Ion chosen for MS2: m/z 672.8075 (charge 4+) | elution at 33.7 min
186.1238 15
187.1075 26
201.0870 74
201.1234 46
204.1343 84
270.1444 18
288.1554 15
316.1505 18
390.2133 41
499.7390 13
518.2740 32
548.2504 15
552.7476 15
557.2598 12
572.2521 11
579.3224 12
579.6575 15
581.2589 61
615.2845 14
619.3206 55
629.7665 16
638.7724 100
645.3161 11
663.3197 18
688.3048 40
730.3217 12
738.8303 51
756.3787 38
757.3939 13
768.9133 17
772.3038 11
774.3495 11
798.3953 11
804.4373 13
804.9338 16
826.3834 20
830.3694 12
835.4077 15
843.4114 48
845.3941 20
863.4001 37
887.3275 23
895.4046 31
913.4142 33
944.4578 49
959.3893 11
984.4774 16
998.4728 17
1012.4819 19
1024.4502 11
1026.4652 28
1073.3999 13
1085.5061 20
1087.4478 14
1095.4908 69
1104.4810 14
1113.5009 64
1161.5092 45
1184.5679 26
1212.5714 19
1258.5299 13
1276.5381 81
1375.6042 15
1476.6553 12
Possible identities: {"AEGNSRFTYSVTVDGC(cam)TSHTGAWGK": "secure"}
Modifications: carbamidomethylation on C16 | Monoisotopic mass: 2687.2034 Da | Mass error: -0.9 ppm | Share of listed intensity explained: 82% | Stretches of unproven order: A1-E2, G3-R6, F7-T8, G21-A22, G24-K25
Explained peaks:
204.1343 y2
390.2133 y3
518.2740 y5
619.3206 y6
756.3787 y7
843.4114 y8
944.4578 y9
1104.4810 y10
552.7476 y10++
1161.5092 y11
581.2589 y11++
1276.5381 y12
638.7724 y12++
1375.6042 y13
688.3048 y13++
1476.6553 y14
738.8303 y14++
913.4142 y17++
201.0870 b2
615.2845 b6
863.4001 b8
1026.4652 b9
1113.5009 b10
1212.5714 b11
186.1238 y2-H2O
187.1075 y2-NH3
826.3834 y8-NH3
572.2521 y11-H2O++
1258.5299 y12-H2O
629.7665 y12-H2O++
730.3217 y14-NH3++
845.3941 b8-H2O
1095.4908 b10-H2O
548.2504 b10-H2O++
835.4077 a8
998.4728 a9
1085.5061 a10
1184.5679 a11
201.1234 internal-VT
270.1444 internal-SVT-H2O
288.1554 internal-SVT
316.1505 internal-TVD

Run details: In terms of species, the sample is from Homo sapiens. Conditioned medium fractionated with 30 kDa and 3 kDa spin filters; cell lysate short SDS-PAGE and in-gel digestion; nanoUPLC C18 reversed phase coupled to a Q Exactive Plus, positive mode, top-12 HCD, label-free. Experimental condition: strain: primary adipose-derived stem cells; medium: StemPro E8 serum- and albumin-free medium; time: 24 h preconditioning; method: nanoUPLC C18 reversed phase, Q Exactive Plus, positive mode, label-free. Enzymatic digestion was performed using trypsin. Fragmentation technique: HCD.